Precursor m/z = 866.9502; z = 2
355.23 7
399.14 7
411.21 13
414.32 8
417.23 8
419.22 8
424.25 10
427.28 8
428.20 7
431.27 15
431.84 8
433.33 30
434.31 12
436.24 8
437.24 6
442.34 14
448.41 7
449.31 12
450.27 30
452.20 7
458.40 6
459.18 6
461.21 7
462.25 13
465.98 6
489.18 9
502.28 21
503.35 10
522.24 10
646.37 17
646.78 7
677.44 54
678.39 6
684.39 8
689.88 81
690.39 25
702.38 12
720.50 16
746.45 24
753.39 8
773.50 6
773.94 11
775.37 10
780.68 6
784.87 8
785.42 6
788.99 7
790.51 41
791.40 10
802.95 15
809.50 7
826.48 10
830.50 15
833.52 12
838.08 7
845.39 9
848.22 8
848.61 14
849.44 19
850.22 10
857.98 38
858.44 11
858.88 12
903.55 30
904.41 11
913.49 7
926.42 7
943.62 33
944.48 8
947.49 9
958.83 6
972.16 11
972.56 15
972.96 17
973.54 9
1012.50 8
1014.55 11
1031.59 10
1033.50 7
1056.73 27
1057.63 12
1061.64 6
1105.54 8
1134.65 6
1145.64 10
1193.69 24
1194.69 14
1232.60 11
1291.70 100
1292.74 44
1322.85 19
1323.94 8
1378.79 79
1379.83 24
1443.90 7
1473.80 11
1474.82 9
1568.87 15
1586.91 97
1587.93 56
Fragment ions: 411.21 -> y3; 677.44 -> y5; 790.51 -> y6; 903.55 -> y7; 1031.59 -> y8; 1194.69 -> y9; 1291.70 -> y10; 646.37 -> y10²⁺; 1378.79 -> y11; 689.88 -> y11²⁺; 746.45 -> y12²⁺; 802.95 -> y13²⁺; 355.23 -> b4; 442.34 -> b5; 702.38 -> b7; 830.50 -> b8; 943.62 -> b9; 1056.73 -> b10; 1193.69 -> b11; 1322.85 -> b12; 1473.80 -> b13; 1586.91 -> b14; 773.50 -> y6-NH3; 684.39 -> b7-H2O; 1568.87 -> b14-H2O; 414.32 -> a5; 857.98 -> prec-H2O²⁺; 678.39 -> y5 13C; 791.40 -> y6 13C; 904.41 -> y7 13C; 944.48 -> b9 13C; 1057.63 -> b10 13C; 1292.74 -> y10 13C; 1323.94 -> b12 13C; 1379.83 -> y11 13C; 1587.93 -> b14 13C
Peptide call: AGLLSPYQILHEC(triox)LK
ID confidence: strong
Lower-ranked matches: none
Mods: trioxidation on C13; Calculated monoisotopic mass: 1731.8866 Da; Intensity explained: 60%; Source protein: Microprocessor complex subunit DGCR8 (DGCR8, Q8WYQ5); Position in protein: 615-629; Observed mass: 1731.886 Da; Stretches of unproven order: A1-G2

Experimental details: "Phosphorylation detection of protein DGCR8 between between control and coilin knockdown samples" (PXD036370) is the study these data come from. Species: Homo sapiens. The study identifies and quantifies phosphorylated peptides of the protein DGCR8 in control cells and in cells with coilin knocked down. DGCR8 was isolated as a band on an SDS-PAGE gel, digested in the gel and analysed by LC-MS/MS. There is one run per condition. SDS-PAGE band of DGCR8 excised, reduced with DTT, alkylated with iodoacetamide, in-gel trypsin digested; nanoLC C18 90 min gradient; Orbitrap Fusion positive mode DDA, Orbitrap MS1, ion trap CID MS/MS. Conditions of this sample: material: DGCR8 protein gel band; genotype: control; extract: in-gel tryptic digest. The enzyme used for digestion was trypsin. The measurements used Orbitrap Fusion as the mass spectrometer and CID for fragmentation. Expect fragment mass errors of up to 0.5 m/z.